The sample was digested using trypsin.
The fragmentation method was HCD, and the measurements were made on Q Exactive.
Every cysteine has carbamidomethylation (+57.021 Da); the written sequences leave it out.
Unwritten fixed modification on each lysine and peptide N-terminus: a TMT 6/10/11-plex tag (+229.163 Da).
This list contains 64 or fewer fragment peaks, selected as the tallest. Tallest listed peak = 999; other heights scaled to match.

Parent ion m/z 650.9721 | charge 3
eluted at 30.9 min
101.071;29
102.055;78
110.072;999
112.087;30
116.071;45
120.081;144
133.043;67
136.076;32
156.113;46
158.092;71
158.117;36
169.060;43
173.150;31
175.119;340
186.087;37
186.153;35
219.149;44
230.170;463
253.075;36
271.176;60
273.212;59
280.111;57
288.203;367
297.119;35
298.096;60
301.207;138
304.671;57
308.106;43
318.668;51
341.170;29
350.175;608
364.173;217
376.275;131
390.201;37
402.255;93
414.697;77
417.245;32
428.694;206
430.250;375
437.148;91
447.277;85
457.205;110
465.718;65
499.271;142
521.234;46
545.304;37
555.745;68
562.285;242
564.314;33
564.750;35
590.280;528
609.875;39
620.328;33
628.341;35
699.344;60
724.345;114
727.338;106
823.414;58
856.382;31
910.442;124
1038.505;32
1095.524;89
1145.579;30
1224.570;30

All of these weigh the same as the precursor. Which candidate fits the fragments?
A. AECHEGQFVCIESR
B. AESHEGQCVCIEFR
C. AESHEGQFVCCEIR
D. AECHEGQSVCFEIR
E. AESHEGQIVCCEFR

Candidate D, AECHEGQSVCFEIR.

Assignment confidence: firm
Peak identities:
110.072,H immonium
590.280,b3
230.170,cleaved tag
430.250,b2
288.203,y2
175.119,y1
562.285,a3
364.173,b4^2
428.694,b5^2
120.081,F immonium
301.207,b1
910.442,y7
724.345,y5
457.205,b6^2
727.338,b4
402.255,a2
437.148,internal CFE
1095.524,y9
102.055,E immonium
158.092,y1-17
555.745,b8-18^2
133.043,C(cam) immonium
699.344,a4
271.176,y2-17
298.096,internal CH
273.212,a1
823.414,y6
280.111,internal CF-28
521.234,b7^2
308.106,internal CF
390.201,internal FEI
186.087,internal GQ
564.750,b8^2
564.314,y4
1038.505,y8
417.245,y3
856.382,b5
1224.570,y10
112.087,R-17 immonium
101.071,Q immonium